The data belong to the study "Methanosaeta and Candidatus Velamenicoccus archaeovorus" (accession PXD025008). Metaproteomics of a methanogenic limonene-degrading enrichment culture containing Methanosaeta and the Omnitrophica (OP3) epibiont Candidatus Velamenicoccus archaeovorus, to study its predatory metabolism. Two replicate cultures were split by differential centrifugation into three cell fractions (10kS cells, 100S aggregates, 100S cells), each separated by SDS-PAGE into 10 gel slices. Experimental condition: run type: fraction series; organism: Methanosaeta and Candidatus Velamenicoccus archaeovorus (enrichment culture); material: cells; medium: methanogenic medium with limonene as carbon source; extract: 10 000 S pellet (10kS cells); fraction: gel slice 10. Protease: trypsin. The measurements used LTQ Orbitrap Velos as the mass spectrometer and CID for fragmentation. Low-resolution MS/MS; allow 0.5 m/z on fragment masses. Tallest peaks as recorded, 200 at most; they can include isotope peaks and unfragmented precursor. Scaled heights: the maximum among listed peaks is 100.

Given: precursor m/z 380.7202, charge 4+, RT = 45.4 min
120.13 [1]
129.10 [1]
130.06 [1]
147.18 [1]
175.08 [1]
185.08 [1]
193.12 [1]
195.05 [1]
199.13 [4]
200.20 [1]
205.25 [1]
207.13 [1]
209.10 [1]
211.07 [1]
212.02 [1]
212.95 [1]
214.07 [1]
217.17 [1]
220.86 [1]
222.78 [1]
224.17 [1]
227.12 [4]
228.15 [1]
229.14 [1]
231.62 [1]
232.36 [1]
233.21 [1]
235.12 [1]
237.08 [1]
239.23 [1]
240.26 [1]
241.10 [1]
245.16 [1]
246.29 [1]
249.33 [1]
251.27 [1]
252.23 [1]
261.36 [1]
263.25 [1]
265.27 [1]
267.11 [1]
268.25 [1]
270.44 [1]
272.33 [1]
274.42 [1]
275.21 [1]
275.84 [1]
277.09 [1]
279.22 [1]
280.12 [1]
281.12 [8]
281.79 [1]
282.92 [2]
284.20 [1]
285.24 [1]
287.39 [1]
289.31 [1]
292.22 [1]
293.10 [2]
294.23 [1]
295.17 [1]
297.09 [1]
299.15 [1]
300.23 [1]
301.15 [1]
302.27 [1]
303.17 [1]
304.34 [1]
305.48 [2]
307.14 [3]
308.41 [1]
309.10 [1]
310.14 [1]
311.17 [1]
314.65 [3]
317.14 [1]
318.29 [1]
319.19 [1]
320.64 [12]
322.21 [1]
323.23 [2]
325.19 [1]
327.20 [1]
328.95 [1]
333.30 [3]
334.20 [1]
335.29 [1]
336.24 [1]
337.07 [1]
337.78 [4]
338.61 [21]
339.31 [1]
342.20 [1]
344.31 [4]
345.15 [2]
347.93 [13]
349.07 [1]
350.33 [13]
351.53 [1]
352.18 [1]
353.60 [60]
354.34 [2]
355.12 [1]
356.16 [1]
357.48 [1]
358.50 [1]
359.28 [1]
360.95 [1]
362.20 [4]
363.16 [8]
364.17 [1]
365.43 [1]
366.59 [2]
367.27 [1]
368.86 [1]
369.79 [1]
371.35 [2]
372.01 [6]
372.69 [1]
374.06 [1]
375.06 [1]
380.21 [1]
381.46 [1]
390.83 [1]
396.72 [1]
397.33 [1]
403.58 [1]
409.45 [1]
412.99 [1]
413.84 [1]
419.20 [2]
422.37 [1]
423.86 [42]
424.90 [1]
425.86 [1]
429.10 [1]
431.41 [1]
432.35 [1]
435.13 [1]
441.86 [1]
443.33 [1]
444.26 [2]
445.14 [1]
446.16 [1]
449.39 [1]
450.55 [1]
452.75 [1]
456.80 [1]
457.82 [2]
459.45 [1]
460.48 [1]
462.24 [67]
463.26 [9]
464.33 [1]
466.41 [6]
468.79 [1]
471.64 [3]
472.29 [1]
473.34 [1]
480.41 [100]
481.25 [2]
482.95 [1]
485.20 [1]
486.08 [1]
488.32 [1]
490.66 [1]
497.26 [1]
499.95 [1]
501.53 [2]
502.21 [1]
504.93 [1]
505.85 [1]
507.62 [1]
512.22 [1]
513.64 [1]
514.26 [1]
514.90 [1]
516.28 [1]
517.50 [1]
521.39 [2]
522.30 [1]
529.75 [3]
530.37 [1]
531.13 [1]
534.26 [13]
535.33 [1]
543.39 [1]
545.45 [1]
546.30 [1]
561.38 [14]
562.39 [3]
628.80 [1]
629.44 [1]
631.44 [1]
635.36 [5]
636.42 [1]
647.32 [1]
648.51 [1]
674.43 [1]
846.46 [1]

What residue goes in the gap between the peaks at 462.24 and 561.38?
gap=99.14; residue=valine (V); residue mass=99.07

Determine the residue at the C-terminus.
Lysine [K].

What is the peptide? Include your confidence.
RHDLIPNLVESVK
Posterior probability: 0.99

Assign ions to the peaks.
y3 (333.30); y4 (462.24); y5 (561.38); y6 2+ (337.78); b5 (635.36); b7 2+ (423.86); b8 2+ (480.41); b8 3+ (320.64); b9 2+ (529.75); b9 3+ (353.60); y4-H2O (444.26); b9-H2O 3+ or b9-NH3 3+ (347.93); y4-H2O isotope (445.14); y4 isotope (463.26); y5 isotope (562.39); b5 isotope (636.42)

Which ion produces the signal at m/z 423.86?
Peak at m/z 423.86, assigned b7 2+: the first 7 residues (RHDLIPN), charge 2+.

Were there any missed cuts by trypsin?
Total missed: 1 (after R1).